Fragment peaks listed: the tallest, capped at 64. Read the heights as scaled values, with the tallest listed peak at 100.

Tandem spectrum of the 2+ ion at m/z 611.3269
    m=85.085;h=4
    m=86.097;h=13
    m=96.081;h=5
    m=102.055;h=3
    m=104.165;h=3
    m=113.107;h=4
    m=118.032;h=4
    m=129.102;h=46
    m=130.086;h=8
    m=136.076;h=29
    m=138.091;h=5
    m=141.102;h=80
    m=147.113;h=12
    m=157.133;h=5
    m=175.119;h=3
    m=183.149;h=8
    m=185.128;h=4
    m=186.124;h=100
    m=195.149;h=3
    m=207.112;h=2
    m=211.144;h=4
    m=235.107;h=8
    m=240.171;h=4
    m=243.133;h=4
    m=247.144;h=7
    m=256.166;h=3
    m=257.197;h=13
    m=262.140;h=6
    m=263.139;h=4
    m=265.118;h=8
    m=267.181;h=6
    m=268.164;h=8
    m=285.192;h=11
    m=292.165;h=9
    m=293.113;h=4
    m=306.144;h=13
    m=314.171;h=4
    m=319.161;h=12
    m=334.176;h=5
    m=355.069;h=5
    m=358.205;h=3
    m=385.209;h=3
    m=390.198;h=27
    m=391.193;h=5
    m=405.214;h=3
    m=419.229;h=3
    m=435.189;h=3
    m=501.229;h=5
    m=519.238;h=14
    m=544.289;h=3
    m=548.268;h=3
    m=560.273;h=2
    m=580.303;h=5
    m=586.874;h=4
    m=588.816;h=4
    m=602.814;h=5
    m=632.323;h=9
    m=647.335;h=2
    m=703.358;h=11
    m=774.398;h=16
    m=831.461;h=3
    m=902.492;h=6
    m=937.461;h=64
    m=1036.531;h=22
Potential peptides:
  (+57.02)-KVYAAIEAGDK: moderate, 75%
  K(+57.02)VYAAIEAGDK: very weak, 15%
Too few site-determining ions to place the modification firmly.
Neutral mass: 1220.639 Da
Labelled peaks, assuming the first: b(1)+ 186.124; y(9)+ 937.461; y(1)-H2O+ 129.102; imm(Y) 136.076; y(4)+ 390.198; y(10)+ 1036.531; y(8)+ 774.398; y(5)+ 519.238; int. YAA 306.144; a(2)+ 257.197; imm(L/I) 86.097; y(3)+ 319.161; y(1)+ 147.113; y(7)+ 703.358; b(2)+ 285.192; y(6)+ 632.323; int. YA 235.107; b(2)-NH3+ 268.164; y(1)-NH3+ 130.086; y(2)+ 262.140; b(2)-H2O+ 267.181; y(5)-H2O+ 501.229; parent-NH3++ 602.814; int. VYA 334.176; int. AI-CO 157.133; int. AIE 314.171; int. AI 185.128; int. VY 263.139; int. IE 243.133; int. AAIE 385.209; int. YAAI 419.229; int. VYAA 405.214; imm(E) 102.055; int. AAI 256.166; int. YA-CO 207.112

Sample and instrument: Sample conditions: method: data-dependent acquisition. Digestion enzyme: trypsin. Fragmentation used: HCD.